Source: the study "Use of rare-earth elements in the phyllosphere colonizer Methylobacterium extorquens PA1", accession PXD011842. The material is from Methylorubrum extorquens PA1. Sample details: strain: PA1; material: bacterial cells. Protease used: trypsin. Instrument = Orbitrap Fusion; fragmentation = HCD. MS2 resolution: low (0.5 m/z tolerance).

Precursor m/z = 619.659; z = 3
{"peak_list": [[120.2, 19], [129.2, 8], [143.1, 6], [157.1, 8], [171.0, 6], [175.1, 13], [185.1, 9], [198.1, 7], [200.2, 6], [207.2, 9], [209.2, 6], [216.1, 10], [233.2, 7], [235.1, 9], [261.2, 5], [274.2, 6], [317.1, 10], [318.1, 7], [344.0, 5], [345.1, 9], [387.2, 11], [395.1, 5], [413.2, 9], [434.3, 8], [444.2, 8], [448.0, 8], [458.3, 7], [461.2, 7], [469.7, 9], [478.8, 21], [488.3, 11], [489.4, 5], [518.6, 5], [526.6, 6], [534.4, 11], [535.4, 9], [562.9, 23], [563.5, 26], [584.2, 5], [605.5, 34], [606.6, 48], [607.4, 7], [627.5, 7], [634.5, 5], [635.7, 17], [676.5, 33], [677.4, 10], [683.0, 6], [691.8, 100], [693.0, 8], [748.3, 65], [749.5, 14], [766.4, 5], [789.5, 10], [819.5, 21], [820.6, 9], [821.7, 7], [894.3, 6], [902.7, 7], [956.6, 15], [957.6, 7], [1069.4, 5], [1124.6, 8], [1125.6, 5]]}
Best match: GASFLGLSPAHALFPTDR (confidence 99%)
Chemical formula: C85H129N23O24
Calculated monoisotopic mass: 1855.9581 Da
Share of listed intensity explained: 56%
Interpreted peaks: 175.1 y1 +R, 488.3 y4 +PTD, 748.3 y6 +LF, 819.5 y7 +A, 956.6 y8 +H, 478.8 y8++, 1124.6 y10 +PA, 562.9 y10++, 606.6 y11++ +S, 691.8 y13++ +GL, 129.2 b2 +GA, 216.1 b3 +S, 157.1 y1-H2O, 198.1 b3-H2O, 345.1 b4-H2O, 458.3 b5-H2O, 676.5 b14-H2O++, 120.2 imm F, 749.5 y6 M+1, 820.6 y7 M+1, 957.6 y8 M+1, 1125.6 y10 M+1